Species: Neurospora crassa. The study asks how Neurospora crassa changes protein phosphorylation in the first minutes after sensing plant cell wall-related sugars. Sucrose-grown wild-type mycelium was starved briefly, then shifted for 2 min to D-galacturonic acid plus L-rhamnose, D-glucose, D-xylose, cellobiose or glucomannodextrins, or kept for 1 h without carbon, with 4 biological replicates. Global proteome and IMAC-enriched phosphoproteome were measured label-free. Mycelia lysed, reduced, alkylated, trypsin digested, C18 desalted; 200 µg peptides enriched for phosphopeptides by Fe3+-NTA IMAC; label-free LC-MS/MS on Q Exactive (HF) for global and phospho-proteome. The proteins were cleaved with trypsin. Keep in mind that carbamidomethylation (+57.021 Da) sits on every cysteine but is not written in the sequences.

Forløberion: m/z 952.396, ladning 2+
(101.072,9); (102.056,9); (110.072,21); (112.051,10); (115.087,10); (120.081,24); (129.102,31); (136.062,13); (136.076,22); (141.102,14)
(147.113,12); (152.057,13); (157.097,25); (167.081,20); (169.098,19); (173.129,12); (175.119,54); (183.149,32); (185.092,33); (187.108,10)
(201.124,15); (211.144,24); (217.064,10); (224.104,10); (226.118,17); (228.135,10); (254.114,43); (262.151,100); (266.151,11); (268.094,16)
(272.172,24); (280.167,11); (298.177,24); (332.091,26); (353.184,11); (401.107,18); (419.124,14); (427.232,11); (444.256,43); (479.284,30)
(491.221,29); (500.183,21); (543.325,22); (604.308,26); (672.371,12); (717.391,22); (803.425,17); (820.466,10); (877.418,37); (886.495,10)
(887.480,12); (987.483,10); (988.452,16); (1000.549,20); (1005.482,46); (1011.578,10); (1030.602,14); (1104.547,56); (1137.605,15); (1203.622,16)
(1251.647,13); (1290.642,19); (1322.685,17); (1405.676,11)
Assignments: y1 +R 175.119; y2 +S 262.151; y4 +ND 491.221; y5 +L 604.308; y6 +L 717.391; y7 +C 877.418; y8 +Q 1005.482; y9 +V 1104.547; y10 +V 1203.622; y11 +S 1290.642; y12 +D 1405.676; b2 +SP 185.092; y8-NH3 988.452; b2-H2O 167.081; b3-H3PO4 254.114; a2 157.097; int SV-H2O 169.098; int SV 187.108; int VQ 228.135; imm. Q 101.072
Plausible peptides: {"SPS(ph)M(ox)DSVVQCLLNDSR": "65%", "S(ph)PSM(ox)DSVVQCLLNDSR": "35%"}
Protein's organism: Neurospora crassa
Observed mass: 1902.777 Da